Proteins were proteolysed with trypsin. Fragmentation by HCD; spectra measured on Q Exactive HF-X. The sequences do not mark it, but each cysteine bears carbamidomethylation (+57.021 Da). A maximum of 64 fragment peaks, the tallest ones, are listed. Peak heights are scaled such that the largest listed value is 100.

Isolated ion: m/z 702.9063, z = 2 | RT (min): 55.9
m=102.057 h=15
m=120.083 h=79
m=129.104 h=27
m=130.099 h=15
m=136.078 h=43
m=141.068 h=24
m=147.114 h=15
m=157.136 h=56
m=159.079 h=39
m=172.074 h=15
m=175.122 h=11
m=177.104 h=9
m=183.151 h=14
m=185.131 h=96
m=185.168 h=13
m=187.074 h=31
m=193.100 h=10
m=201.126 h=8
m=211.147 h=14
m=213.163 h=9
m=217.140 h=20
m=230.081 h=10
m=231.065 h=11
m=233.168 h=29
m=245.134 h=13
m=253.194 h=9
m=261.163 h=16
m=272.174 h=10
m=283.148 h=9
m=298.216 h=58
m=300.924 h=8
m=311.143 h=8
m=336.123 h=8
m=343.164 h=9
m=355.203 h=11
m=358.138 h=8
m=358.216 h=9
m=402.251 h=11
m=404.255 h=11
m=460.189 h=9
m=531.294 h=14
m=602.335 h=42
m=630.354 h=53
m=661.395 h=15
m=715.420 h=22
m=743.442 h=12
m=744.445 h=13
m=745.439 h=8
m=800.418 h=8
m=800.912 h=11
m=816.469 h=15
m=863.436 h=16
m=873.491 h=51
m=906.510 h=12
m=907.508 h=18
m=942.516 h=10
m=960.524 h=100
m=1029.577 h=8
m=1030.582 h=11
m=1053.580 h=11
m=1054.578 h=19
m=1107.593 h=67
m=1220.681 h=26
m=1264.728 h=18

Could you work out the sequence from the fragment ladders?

The 2+ precursor ion, m/z 702.9063, has neutral mass 1403.798 Da.

Reading the y ions from the C-terminus, with water plus a proton (19.018) as the start:
y1 175.122: +156.104 = R
y3 402.251: +227.129 = a mass that would fit A + R, or L/I + N, or Q + V
y4 531.294: +129.043 = E
y5 602.335: +71.041 = A
y6 715.420: +113.085 = L/I
y7 816.469: +101.049 = T
y8 873.491: +57.022 = G
y9 960.524: +87.033 = S
y10 1107.593: +147.069 = F
y11 1220.681: +113.088 = L/I
Last y ion to MH+: 184.12 = a mass that would fit A + L/I

For the b series, read from the N-terminus and start from a proton (1.007):
b2 185.131: +184.124 = a mass that would fit A + L/I
b3 298.216: +113.085 = L/I

The steps fix [184.124 Da]LFSGTLAE[227.129 Da]R, where a mass stands for residues that they leave open. Mass does not tell L from I, so L stands for either.

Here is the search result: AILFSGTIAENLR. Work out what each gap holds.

184.124 Da is AI, whose residues add up to 184.121.
227.129 Da is NL, whose residues add up to 227.127.
Calculated mass 1403.777 Da; observed 1403.798 Da.

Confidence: firm
Fragment assignments:
| m/z | ion |
|---|---|
| 960.524 | y9 |
| 185.131 | b2 |
| 120.083 | imm(F) |
| 1107.593 | y10 |
| 298.216 | b3 |
| 157.136 | a2 |
| 873.491 | y8 |
| 602.335 | y5 |
| 159.079 | int GT |
| 233.168 | int LF-CO |
| 1220.681 | y11 |
| 141.068 | int GT-H2O |
| 715.420 | y6 |
| 261.163 | int LF |
| 816.469 | y7 |
| 102.057 | imm(E) |
| 531.294 | y4 |
| 402.251 | y3 |
| 175.122 | y1 |
| 942.516 | y9-H2O |
| 358.216 | y6++ |